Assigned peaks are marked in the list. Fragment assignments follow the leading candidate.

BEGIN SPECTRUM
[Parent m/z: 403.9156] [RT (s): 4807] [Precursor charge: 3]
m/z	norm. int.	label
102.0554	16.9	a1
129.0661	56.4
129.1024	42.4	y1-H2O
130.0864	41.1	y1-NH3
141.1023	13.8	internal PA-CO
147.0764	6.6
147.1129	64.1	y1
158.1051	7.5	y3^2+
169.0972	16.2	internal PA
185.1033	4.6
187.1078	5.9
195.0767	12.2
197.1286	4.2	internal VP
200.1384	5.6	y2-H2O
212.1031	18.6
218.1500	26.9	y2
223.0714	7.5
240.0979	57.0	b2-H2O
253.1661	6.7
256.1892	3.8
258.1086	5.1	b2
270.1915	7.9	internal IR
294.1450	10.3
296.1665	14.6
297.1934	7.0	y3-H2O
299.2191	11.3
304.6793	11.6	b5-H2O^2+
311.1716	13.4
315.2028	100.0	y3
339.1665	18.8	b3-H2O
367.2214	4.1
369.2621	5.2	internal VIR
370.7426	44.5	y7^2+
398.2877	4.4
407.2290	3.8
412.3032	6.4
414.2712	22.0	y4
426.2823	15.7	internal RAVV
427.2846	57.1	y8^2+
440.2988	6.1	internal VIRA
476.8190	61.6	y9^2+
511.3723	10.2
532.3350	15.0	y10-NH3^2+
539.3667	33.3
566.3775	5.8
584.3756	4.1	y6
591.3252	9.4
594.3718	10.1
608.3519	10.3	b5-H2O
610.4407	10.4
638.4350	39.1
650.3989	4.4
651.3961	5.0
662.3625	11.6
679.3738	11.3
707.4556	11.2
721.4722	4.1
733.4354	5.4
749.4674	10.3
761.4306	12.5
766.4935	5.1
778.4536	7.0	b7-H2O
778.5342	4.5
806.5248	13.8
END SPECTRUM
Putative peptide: EQVIRAVVPAK (very strong)
Mods: none | Formula: C54H96N16O15 | Calculated monoisotopic mass: 1208.7241 Da | Precursor mass error: +0.7 ppm | Matched intensity: 63% | Source protein: S-adenosylmethionine synthase isoform type-1 (MAT1A, Q00266) | Protein positions: 224-234 | Observed mass: 1208.725 Da

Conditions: The sample was taken from Homo sapiens. Sample details: method: Q Exactive, LC-MS/MS. Protein cleavage by trypsin. Ion dissociation was performed by HCD.